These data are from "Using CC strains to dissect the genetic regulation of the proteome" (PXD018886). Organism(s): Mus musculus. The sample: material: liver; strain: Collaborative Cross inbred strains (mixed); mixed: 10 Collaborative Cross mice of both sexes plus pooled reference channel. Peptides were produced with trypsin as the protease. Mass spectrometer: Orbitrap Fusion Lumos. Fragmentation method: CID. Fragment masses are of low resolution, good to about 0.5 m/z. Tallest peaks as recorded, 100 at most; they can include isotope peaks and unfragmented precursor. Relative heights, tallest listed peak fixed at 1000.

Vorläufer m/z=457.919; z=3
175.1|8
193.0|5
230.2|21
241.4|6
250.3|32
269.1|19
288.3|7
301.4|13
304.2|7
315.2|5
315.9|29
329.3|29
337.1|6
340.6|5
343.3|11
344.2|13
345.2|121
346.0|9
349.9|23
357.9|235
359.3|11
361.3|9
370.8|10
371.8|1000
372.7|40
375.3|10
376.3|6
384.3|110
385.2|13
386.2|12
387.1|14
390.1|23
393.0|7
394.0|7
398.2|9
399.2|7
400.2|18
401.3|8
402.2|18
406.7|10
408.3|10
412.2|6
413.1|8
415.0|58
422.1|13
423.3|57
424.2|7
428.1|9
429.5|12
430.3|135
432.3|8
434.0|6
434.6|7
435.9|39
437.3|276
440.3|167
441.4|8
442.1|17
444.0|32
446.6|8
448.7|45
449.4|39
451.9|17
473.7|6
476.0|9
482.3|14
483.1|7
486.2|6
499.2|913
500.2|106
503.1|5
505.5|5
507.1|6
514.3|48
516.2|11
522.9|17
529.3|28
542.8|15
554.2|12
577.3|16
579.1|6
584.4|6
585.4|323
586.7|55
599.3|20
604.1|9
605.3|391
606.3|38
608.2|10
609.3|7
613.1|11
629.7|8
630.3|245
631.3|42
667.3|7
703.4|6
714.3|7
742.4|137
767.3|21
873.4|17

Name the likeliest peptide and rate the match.
(tmt)-DLFHMPNLR (confidence 99%)

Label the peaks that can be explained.
250.3 y4(2+) | 315.9 y5(2+) | 345.2 b1 | 371.8 b4(2+) | 384.3 y6(2+) or y3-H2O | 430.3 a2 | 437.3 b5(2+) | 440.3 b2-H2O | 441.4 b2-H2O iso1 | 499.2 y4 | 500.2 y4 iso1 | 514.3 y8(2+) | 599.3 b8(2+) | 605.3 b3 | 606.3 b3 iso1 | 630.3 y5 | 631.3 y5 iso1 | 742.4 b4 | 767.3 y6

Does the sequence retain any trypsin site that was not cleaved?
No.